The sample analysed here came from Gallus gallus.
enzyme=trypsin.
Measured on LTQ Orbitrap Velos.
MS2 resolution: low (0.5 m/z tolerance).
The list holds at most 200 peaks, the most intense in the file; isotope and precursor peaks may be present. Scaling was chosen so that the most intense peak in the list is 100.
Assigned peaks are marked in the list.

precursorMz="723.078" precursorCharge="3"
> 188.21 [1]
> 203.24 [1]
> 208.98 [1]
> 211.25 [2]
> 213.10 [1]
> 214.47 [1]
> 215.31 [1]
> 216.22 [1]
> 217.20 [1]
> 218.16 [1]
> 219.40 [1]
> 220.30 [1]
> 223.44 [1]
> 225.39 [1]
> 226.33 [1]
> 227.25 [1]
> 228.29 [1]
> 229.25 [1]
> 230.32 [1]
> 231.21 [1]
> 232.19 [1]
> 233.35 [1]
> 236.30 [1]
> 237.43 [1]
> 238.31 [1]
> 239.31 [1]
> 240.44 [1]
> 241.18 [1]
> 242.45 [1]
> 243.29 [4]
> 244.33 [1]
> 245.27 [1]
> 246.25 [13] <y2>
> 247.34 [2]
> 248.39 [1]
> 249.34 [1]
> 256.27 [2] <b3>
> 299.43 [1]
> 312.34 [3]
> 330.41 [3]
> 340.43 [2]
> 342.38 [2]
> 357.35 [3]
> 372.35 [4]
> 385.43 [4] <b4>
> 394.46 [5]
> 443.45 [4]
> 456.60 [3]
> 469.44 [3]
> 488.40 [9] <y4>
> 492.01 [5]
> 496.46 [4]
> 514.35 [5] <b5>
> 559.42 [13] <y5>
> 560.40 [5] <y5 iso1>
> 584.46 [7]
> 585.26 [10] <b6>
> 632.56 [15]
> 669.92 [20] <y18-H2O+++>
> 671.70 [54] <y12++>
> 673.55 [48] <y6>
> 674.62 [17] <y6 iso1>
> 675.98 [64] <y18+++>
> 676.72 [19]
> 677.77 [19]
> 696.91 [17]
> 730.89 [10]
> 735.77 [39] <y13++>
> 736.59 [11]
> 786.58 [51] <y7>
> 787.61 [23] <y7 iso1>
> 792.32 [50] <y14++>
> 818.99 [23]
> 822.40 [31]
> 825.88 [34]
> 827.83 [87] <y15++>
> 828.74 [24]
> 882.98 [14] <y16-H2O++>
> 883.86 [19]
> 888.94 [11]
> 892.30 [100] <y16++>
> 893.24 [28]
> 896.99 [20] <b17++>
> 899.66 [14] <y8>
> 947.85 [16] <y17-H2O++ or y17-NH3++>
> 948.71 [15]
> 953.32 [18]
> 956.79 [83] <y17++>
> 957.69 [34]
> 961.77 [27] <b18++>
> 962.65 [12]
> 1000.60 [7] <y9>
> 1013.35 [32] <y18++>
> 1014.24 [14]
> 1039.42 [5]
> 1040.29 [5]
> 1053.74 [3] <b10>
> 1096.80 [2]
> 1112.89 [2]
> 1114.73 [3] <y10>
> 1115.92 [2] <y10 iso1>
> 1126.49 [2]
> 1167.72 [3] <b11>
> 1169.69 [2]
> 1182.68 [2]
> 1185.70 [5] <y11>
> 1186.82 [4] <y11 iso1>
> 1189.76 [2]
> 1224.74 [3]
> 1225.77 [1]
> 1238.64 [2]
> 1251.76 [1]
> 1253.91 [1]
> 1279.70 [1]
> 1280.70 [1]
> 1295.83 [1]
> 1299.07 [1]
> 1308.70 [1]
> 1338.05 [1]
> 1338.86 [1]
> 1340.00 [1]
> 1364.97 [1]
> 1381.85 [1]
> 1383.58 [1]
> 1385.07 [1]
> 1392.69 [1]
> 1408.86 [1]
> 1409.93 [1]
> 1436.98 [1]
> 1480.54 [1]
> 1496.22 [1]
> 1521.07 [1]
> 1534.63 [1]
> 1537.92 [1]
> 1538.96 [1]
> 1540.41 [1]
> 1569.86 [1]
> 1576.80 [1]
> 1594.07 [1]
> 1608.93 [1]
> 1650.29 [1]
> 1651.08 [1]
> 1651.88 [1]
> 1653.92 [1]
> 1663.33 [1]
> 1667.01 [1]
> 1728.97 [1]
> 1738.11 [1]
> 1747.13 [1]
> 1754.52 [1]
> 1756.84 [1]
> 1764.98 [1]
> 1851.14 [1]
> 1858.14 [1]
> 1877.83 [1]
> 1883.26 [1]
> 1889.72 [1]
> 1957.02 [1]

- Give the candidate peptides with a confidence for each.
  AALEEALKRANTILNALEAR
Reliability: confident
Could also be: nothing close